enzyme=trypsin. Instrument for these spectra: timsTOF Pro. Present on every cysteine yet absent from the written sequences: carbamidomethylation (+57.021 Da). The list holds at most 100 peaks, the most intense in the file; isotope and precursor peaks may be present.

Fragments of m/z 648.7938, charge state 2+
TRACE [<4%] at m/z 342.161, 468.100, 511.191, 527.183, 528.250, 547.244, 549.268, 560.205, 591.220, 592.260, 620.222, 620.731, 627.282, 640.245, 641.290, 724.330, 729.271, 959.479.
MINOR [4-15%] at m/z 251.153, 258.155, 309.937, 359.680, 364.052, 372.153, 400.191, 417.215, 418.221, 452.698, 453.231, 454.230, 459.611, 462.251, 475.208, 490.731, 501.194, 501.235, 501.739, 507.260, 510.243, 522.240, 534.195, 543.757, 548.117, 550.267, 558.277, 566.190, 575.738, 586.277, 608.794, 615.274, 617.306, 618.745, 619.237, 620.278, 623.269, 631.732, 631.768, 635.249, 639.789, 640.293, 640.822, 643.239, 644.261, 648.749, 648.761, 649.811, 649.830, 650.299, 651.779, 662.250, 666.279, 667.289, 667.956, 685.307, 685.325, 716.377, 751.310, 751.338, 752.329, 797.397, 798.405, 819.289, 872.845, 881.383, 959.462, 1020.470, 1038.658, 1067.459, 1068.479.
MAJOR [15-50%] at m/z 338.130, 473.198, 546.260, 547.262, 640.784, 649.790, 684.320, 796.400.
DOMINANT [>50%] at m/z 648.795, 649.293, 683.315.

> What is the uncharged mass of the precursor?
Evaluating 2 × (m/z − 1.00728) gives 1295.573 Da.

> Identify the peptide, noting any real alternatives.
1) (pyro)-QPEYIHEQNR - high, 99%

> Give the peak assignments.
| m/z | ion |
|---|---|
| 338.130 | b3 |
| 342.161 | y5(2+) |
| 400.191 | y3-NH3 |
| 417.215 | y3 |
| 473.198 | a4 |
| 501.194 | b4 |
| 528.250 | y4-H2O |
| 546.260 | y4 |
| 639.789 | prec-H2O(2+) |
| 640.293 | prec-H2O(2+) iso1 |
| 648.795 | prec(2+) |
| 649.293 | prec(2+) iso1 |
| 649.790 | prec(2+) iso2 |
| 666.279 | y5-NH3 |
| 667.289 | y5-NH3 iso1 |
| 683.315 | y5 |
| 684.320 | y5 iso1 |
| 685.325 | y5 iso2 |
| 751.338 | b6 |
| 796.400 | y6 |
| 797.397 | y6 iso1 |
| 798.405 | y6 iso2 |
| 959.462 | y7 |

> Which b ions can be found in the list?
b3, b4 and b6.

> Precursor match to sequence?
Calc. m/z 648.8020, error -12.7 ppm.

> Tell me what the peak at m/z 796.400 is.
m/z 796.400 is due to y6, that is, the last 6 residues (IHEQNR), charge 1+.

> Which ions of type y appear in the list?
y3, y4, y5, y6 and y7.